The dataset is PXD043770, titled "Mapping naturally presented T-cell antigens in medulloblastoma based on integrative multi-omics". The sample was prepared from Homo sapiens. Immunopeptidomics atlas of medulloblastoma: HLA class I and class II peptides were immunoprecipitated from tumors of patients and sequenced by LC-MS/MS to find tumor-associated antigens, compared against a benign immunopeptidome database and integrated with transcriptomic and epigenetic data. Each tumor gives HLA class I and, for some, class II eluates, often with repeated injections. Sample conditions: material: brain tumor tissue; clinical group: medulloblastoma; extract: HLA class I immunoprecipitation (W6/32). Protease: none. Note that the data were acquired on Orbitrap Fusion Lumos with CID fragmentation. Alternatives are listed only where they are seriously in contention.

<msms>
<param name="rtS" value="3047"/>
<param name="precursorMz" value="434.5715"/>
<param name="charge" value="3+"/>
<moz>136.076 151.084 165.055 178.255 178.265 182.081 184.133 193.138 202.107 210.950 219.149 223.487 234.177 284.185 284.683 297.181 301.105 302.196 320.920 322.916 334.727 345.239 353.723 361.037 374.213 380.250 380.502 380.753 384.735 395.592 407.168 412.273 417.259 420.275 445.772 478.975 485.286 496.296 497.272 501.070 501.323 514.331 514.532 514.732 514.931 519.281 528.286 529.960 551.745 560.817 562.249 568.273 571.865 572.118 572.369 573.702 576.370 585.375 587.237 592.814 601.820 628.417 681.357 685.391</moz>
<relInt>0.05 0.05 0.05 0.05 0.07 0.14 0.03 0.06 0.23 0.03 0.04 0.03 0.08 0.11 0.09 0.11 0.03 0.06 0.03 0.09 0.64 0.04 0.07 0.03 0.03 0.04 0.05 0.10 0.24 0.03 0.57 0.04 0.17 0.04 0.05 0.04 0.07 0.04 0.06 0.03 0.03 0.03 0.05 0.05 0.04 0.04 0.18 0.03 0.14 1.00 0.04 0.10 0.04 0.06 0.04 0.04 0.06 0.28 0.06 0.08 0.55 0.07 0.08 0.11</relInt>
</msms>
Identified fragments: 136.076 is immonium Y, 182.081 is y1, 219.149 is a2, 417.259 is int. FLR, 445.772 is b7++, 496.296 is b8++, 519.281 is y8-H2O++, 528.286 is y8++, 560.817 is b9++, 568.273 is y4, 592.814 is y9-H2O++, 601.820 is y9++, 681.357 is y5
Sequence: VFRAFLRTEY (prob. 99%)
Modified residues: none
Chemical formula: C62H92N16O15
Mass error: -0.1 ppm
Bond coverage: 7 of 9
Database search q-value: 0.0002
Protein: Regulator of G-protein signaling 19 (RGS19, P49795)
Position in protein: 103-112
Precursor neutral mass: 1300.693 Da